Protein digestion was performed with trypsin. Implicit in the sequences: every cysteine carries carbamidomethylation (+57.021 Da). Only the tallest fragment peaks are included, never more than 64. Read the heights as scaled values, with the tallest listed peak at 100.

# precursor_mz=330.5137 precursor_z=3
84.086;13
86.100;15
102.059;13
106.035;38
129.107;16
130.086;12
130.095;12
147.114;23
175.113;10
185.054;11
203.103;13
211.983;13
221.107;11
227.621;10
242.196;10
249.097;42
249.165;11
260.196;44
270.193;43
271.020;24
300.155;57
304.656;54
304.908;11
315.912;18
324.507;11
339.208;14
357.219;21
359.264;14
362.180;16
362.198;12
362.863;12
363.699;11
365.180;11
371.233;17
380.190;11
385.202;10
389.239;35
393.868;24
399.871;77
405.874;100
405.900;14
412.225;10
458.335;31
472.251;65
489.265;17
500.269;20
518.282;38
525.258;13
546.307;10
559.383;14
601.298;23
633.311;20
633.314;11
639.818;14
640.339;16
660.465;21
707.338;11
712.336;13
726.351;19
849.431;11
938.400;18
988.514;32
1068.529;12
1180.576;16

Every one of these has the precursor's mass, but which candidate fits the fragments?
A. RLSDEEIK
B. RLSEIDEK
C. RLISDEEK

A, namely RLSDEEIK. How many b and y ions match? 9 for A, 4 for B and 3 for C.

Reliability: 99%
Peak assignments:
130.086: y1-NH3
147.114: y1
227.621: b4-H2O++
242.196: a2
260.196: y2
270.193: b2
324.507: p-H2O+++
339.208: b3-H2O
357.219: b3
371.233: y3-H2O
389.239: y3
472.251: b4
500.269: y4-H2O
518.282: y4
601.298: b5
633.311: y5
712.336: b6-H2O